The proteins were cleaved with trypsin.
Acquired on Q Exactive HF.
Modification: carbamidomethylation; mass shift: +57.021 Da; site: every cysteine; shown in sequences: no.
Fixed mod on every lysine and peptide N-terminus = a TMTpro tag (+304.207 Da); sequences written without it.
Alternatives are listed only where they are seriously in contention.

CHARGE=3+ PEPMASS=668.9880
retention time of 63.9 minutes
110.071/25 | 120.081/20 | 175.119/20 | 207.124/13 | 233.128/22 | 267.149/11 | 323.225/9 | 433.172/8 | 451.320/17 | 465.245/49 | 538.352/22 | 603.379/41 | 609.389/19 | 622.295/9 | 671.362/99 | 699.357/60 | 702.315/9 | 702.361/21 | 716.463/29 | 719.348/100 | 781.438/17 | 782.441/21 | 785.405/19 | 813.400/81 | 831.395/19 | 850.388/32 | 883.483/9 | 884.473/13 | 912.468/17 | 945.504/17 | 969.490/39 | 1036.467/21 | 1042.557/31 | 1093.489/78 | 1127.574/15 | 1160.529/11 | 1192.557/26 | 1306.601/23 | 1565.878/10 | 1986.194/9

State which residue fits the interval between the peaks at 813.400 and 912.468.
The gap comes to 99.068. The residue that fits is valine (V), residue mass 99.068.

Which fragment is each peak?
y6: 719.348
a3: 671.362
b4: 813.400
y9: 1093.489
b3: 699.357
b1: 465.245
b6: 969.490
y7: 850.388
y10: 1192.557
imm H: 110.071
y11: 1306.601
y8: 1036.467
imm F: 120.081
y1: 175.119
a4: 785.405
b5: 912.468
a5: 884.473
y5: 622.295
y6-NH3: 702.315

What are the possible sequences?
1. CPHNVGWMPGFNER (almost certain)

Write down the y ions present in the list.
y1, y5, y6, y7, y8, y9, y10 and y11.

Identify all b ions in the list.
b1, b3, b4, b5 and b6.

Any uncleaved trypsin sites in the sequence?
None.